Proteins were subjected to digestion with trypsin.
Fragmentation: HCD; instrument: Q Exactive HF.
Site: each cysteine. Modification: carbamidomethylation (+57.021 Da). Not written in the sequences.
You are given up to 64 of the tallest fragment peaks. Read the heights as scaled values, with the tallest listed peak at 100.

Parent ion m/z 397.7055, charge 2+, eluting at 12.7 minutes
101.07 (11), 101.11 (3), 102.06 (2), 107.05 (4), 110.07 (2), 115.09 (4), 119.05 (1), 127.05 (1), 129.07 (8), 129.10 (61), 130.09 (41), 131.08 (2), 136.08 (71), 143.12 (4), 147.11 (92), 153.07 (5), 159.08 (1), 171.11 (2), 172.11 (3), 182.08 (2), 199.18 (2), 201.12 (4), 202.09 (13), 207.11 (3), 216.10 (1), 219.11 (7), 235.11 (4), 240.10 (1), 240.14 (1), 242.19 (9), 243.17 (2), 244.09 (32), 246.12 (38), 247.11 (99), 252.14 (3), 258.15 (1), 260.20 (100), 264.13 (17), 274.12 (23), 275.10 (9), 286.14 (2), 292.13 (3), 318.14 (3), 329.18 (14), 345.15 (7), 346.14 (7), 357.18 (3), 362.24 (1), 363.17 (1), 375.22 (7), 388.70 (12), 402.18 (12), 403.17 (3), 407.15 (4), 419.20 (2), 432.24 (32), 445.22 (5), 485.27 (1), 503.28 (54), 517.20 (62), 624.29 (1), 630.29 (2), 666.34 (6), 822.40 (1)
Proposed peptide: QYAGDIK (almost certain)
Calculated mass: 793.3970 Da; Matched intensity: 75%; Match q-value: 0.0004; Neutral mass: 793.396 Da; Residues the ladder does not order: none
Ions assigned: 101.07 is a1, 101.11 is imm. K, 129.07 is int AG, 129.10 is y1-H2O, 130.09 is y1-NH3, 136.08 is imm. Y, 147.11 is y1, 207.11 is int YA-CO, 235.11 is int YA, 242.19 is y2-H2O, 243.17 is y2-NH3, 244.09 is int AGD, 252.14 is y5^2, 260.20 is y2, 264.13 is a2, 274.12 is b2-H2O, 275.10 is b2-NH3, 286.14 is int GDI, 292.13 is b2, 345.15 is b3-H2O, 346.14 is b3-NH3, 357.18 is int AGDI, 363.17 is b3, 375.22 is y3, 388.70 is prec-H2O^2, 402.18 is b4-H2O, 407.15 is int YAGD, 432.24 is y4, 485.27 is y5-H2O, 503.28 is y5, 517.20 is b5-H2O, 630.29 is b6-H2O, 666.34 is y6